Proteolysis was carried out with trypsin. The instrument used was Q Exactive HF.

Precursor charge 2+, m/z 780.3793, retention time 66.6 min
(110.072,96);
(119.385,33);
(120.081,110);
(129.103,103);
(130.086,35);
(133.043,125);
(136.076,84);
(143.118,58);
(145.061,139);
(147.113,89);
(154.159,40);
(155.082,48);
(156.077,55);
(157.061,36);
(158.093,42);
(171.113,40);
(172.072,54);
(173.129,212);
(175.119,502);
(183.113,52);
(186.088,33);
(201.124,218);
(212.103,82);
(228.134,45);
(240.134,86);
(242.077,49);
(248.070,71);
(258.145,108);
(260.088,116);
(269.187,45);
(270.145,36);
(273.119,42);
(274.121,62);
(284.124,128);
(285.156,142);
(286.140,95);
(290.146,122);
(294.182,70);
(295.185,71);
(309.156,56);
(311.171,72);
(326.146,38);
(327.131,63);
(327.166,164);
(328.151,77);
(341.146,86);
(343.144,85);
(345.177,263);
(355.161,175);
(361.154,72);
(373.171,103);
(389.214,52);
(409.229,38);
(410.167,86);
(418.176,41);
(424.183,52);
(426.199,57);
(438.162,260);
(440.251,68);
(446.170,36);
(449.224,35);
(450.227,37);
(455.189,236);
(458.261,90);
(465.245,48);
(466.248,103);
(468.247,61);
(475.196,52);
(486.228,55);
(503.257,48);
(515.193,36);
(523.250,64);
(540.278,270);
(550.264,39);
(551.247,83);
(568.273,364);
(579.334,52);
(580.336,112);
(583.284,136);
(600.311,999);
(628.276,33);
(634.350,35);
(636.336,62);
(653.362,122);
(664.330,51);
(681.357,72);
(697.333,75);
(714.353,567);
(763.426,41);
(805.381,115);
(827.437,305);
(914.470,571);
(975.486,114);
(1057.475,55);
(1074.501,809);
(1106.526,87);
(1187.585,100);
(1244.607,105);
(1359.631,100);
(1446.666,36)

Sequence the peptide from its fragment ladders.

At charge 2+, a precursor m/z of 780.3793 gives a neutral mass of 1558.744 Da.

y ladder (C-terminus first), start = water + proton (19.018):
y1 175.119: +156.101 = R
y2 290.146: +115.027 = D
y3 389.214: +99.068 = V
y4 503.257: +114.043 = N
y5 600.311: +97.054 = P
y6 714.353: +114.042 = N
y7 827.437: +113.084 = L/I
y8 914.470: +87.033 = S
y9 1074.501: +160.031 = C(+57.02)
y10 1187.585: +113.084 = L/I
y11 1244.607: +57.022 = G
y12 1359.631: +115.024 = perhaps D
y13 1446.666: +87.035 = S
Remainder from the last y ion to MH+: 113.09 = L/I

b ions in order from the N-terminus, measured from a proton (1.007):
b2 201.124: +200.117 = a gap that could be L/I + S, or T + V
b4 373.171: +172.047 = a gap that could be D + G

Together the steps give LS[115.024 Da]GLC(cam)SLNPNVDR, with each open stretch written as its mass. L is written for L/I.

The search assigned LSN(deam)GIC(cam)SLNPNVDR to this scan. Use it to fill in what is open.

N(deam) accounts for the 115.024 gap (calc. 115.027).
Total: 1558.741 Da calculated, 1558.744 Da from the precursor.

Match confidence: secure
Ions assigned: 133.043 immonium C(cam), 143.118 GI-CO internal, 158.093 y1-NH3, 171.113 GI internal, 173.129 a2, 175.119 y1, 183.113 b2-H2O, 201.124 b2, 212.103 NP internal, 228.134 LN internal, 242.077 SN(deam)G-H2O internal, 248.070 C(cam)S internal, 260.088 SN(deam)G internal, 273.119 y2-NH3, 274.121 IC(cam) internal, 286.140 N(deam)GI internal, 290.146 y2, 311.171 PNV internal, 326.146 NPN internal, 343.144 IC(cam)S-H2O internal, 345.177 a4, 355.161 b4-H2O, 361.154 IC(cam)S internal, 373.171 b4, 389.214 y3, 418.176 GIC(cam)S internal, 426.199 PNVD internal, 446.170 N(deam)GIC(cam) internal, 449.224 y8-NH3 2+, 468.247 b5-H2O, 475.196 C(cam)SLN internal, 486.228 y4-NH3, 503.257 y4, 583.284 y5-NH3, 600.311 y5, 628.276 b6-H2O, 697.333 y6-NH3, 714.353 y6, 827.437 y7, 914.470 y8, 1057.475 y9-NH3, 1074.501 y9, 1187.585 y10, 1244.607 y11, 1359.631 y12, 1446.666 y13